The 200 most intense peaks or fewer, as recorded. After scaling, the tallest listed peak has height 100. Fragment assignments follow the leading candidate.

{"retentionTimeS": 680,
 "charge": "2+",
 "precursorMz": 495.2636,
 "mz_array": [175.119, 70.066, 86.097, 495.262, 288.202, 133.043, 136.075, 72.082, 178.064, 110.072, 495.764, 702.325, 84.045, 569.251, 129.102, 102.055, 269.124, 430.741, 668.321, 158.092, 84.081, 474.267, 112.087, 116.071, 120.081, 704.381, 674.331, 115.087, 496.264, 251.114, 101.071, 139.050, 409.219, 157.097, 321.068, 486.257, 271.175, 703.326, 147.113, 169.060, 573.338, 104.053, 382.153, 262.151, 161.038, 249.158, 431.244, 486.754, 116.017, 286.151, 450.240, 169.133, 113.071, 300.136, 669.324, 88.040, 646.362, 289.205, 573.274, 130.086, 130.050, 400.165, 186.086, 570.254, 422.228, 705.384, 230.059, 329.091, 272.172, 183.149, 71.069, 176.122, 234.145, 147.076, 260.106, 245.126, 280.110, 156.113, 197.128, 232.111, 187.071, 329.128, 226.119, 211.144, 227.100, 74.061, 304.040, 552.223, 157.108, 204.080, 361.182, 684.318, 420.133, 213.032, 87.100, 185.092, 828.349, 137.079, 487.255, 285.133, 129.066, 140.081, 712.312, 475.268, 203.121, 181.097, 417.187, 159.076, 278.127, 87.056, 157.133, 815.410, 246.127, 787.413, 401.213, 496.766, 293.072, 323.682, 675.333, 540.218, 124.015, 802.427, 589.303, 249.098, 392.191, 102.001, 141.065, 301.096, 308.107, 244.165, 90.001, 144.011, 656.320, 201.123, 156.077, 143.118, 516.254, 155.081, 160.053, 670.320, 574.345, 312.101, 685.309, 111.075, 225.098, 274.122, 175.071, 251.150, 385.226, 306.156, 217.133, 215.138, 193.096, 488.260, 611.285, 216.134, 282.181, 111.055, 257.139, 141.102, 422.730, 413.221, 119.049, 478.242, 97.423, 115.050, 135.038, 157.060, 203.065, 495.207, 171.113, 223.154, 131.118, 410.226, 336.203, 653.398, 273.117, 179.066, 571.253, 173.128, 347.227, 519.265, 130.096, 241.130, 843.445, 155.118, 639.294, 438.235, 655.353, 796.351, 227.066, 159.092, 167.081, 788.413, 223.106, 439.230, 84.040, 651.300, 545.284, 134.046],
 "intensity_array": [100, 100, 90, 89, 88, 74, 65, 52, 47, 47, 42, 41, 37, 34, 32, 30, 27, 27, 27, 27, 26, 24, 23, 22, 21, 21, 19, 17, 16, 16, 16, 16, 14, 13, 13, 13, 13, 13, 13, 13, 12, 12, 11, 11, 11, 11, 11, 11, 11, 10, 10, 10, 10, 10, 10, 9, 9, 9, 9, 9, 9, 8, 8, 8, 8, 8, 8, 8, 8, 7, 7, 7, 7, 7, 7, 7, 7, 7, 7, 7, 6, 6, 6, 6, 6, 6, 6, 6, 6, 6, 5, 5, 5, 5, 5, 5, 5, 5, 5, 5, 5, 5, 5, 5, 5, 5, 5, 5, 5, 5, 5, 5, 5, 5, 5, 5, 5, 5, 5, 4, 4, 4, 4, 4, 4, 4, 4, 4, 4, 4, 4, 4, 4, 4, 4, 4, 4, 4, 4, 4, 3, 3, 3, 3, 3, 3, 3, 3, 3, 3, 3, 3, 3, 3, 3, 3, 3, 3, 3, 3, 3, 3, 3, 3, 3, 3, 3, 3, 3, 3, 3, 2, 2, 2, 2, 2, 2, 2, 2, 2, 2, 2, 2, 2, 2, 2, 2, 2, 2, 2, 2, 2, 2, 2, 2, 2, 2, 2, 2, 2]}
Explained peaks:
| m/z | ion |
|---|---|
| 72.082 | Imm-V |
| 84.045 | Imm-E-H2O |
| 86.097 | Imm-L/I |
| 87.100 | Imm-L/I iso1 |
| 102.055 | a1 |
| 104.053 | Imm-M |
| 112.087 | Imm-R-NH3 |
| 157.108 | y1-H2O |
| 158.092 | y1-NH3 |
| 175.119 | y1 |
| 176.122 | y1 iso1 |
| 269.124 | b2-NH3 |
| 271.175 | y2-NH3 |
| 286.151 | b2 |
| 288.202 | y2 |
| 289.205 | y2 iso1 |
| 400.165 | b3-NH3 |
| 417.187 | b3 |
| 422.228 | y7-NH3^2+ |
| 422.730 | y7-NH3^2+ iso1 |
| 430.741 | y7^2+ |
| 431.244 | y7^2+ iso1 |
| 474.267 | y4 |
| 475.268 | y4 iso1 |
| 486.257 | p-H2O^2+ |
| 486.754 | p-H2O^2+ iso1 |
| 487.255 | p-H2O^2+ iso2 |
| 495.262 | p^2+ |
| 495.764 | p^2+ iso1 |
| 496.264 | p^2+ iso2 |
| 496.766 | p^2+ iso3 |
| 516.254 | b4 |
| 545.284 | a5 |
| 573.274 | b5 |
| 573.338 | y5 |
| 574.345 | y5 iso1 |
| 674.331 | a6 |
| 675.333 | a6 iso1 |
| 684.318 | b6-H2O |
| 702.325 | b6 |
| 703.326 | b6 iso1 |
| 704.381 | y6 |
| 705.384 | y6 iso1 |
| 787.413 | a7 |
| 788.413 | a7 iso1 |
| 815.410 | b7 |
| 843.445 | y7-NH3 |
Call: ERMVGELR
Probability correct: 99%
Calculated monoisotopic mass: 988.5124 Da
Precursor mass error: +0.3 ppm
Share of listed intensity explained: 44%
Backbone bonds with an ion: 7 of 7
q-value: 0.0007
Protein: Cystatin-M (CST6, Q15828)
Taxon: Homo sapiens
Measured neutral mass: 988.513 Da

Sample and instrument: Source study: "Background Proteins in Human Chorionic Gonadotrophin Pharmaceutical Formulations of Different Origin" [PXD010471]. Organism: Homo sapiens. Proteolytic enzyme: trypsin. Setup: Q Exactive, HCD.